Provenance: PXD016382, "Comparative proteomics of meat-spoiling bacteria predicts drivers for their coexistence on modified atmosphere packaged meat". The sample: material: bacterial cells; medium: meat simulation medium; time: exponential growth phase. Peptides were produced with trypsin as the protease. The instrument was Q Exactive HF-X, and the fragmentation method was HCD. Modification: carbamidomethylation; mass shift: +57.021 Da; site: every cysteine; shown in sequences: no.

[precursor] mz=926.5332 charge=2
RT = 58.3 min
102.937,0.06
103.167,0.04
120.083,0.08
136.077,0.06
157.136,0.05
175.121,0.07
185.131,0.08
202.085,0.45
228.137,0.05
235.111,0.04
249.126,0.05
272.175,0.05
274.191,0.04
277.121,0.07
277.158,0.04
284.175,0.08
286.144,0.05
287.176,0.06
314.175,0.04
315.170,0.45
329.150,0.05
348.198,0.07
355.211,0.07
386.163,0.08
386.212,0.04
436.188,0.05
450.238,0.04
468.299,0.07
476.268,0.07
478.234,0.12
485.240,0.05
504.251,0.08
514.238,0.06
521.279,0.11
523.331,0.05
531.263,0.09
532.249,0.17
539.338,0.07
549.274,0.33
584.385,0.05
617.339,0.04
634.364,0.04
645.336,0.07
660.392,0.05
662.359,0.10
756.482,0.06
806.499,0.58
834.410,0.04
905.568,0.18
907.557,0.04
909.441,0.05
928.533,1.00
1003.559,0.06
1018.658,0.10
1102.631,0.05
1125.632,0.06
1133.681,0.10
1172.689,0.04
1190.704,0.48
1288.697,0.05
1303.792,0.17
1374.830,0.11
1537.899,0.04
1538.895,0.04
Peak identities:
136.077  imm(Y)
157.136  int(AI-CO)
185.131  int(AI)
202.085  b2
228.137  int(NI)
235.111  int(YA)
277.158  int(IY)
284.175  y2
286.144  int(IGD)
287.176  a3
315.170  b3
348.198  int(IYA)
355.211  y3
450.238  a4
468.299  y4
478.234  b4
521.279  a5
523.331  int(PGLALA)
531.263  b5-H2O
532.249  b5-NH3
539.338  y5
549.274  b5
634.364  a6
645.336  b6-NH3
662.359  b6
806.499  y8
834.410  b8
905.568  y9
1018.658  y10
1133.681  y11
1172.689  y12-H2O
1190.704  y12
1303.792  y13
1374.830  y14
1537.899  y15
1538.895  y15 iso1
Best hit: SNIYAIGDIVPGLALAHK
Est. probability: 99%
Modifications: none | Molecular formula: C85H138N22O24 | Calculated mass: 1851.0254 Da | Share of listed intensity explained: 65% | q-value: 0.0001 | From protein: Dihydrolipoyl dehydrogenase (lpdA, A0AAW9K3A7) | Position in protein: 308-325 | Species: Carnobacterium maltaromaticum | Neutral mass: 1851.052 Da